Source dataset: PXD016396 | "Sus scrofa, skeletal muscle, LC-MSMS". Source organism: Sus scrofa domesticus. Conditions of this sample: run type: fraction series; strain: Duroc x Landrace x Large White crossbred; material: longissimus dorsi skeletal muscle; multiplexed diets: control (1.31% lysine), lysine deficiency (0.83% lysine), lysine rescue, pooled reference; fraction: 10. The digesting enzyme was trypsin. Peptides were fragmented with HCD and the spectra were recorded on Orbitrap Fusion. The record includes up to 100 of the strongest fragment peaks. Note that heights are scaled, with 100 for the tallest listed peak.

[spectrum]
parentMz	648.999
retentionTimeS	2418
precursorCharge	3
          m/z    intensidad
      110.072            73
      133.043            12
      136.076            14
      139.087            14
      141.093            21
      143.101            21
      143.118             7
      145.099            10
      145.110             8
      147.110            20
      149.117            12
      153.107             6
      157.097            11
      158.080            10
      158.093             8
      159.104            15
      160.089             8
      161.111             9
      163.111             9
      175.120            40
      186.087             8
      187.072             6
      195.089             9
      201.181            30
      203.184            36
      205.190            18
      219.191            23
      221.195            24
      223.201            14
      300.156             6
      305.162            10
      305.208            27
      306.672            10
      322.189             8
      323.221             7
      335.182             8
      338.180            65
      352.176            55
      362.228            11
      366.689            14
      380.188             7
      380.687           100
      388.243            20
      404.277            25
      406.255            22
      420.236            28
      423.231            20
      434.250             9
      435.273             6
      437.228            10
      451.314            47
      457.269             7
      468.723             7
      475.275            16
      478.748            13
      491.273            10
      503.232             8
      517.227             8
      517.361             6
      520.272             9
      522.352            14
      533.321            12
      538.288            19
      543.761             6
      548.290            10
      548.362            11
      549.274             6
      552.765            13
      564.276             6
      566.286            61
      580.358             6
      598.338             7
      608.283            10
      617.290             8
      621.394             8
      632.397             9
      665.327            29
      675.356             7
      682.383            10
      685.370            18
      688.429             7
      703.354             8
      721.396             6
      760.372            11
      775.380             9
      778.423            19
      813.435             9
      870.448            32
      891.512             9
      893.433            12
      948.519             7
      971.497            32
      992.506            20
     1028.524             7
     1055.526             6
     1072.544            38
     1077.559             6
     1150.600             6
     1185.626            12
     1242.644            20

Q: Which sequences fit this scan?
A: (+304.21)-TC(+57.02)HGLTTGQSYIFR, 99%

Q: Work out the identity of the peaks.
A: 110.072: Imm-H | 133.043: Imm-C(cam) | 136.076: Imm-Y | 158.093: y1-NH3 | 175.120: y1 | 186.087: internal GQ | 195.089: internal HG | 305.162: y2-NH3 | 322.189: y2 | 352.176: b3++ | 380.687: b4++ | 406.255: b1 | 435.273: y3 | 437.228: b5++ | 478.748: b6-H2O++ | 538.288: b7++ | 548.290: b2-H2O | 566.286: b2 | 598.338: y4 | 665.327: b10-H2O++ | 675.356: a3 | 685.370: y5 | 703.354: b3 | 760.372: b4 | 813.435: y6 | 870.448: y7 | 971.497: y8 | 1055.526: y9-NH3 | 1072.544: y9 | 1185.626: y10 | 1242.644: y11

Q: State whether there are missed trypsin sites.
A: Count: 0.

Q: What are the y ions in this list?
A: y1, y2, y3, y4, y5, y6, y7, y8, y9, y10 and y11.

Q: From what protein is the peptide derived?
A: Myomesin-1 (MYOM1, A0A480KXA1), residues 765 to 778; number of other genes with the same peptide: 4.

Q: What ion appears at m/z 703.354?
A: That peak, m/z 703.354, is b3: the first 3 residues (TCH), charge 1+.